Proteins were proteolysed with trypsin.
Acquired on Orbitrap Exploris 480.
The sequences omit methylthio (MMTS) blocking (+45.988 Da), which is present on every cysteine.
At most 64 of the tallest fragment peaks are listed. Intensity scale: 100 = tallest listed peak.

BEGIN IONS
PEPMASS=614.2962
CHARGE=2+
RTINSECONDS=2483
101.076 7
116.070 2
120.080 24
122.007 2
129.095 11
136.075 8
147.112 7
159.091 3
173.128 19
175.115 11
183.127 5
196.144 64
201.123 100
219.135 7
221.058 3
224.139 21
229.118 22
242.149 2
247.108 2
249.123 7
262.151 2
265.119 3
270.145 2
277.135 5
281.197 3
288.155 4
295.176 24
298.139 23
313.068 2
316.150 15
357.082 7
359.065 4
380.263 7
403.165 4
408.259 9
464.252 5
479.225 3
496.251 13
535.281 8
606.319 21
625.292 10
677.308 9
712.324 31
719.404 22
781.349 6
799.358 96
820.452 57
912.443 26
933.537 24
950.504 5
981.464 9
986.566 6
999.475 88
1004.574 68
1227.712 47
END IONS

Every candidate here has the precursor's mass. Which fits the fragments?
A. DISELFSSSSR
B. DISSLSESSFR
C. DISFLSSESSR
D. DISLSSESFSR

Answer: D

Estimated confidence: secure
Fragment matches: F immonium at 120.08; a2 at 201.12; b2 at 229.12; y2 at 262.15; a3 at 288.16; b3-18 at 298.14; b3 at 316.15; y4-17 at 479.23; y4 at 496.25; y5 at 625.29; y6 at 712.32; y7-18 at 781.35; y7 at 799.36; y8 at 912.44; y9-18 at 981.46; y9 at 999.48